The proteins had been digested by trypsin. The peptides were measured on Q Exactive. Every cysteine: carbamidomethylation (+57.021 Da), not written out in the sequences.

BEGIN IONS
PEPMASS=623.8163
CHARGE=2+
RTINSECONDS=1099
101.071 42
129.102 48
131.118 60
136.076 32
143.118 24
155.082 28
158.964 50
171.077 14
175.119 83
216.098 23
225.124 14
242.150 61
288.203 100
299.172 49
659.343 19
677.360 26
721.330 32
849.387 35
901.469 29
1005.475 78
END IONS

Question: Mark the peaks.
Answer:
175.119  y1
288.203  y2
721.330  y6
849.387  y7
1005.475  y9
242.150  b2
299.172  b3
225.124  b2-17
216.098  int. QS
101.071  Imm-Q

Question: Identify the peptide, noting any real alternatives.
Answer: LQGVQSACDLR - 99%

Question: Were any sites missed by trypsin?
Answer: No, none.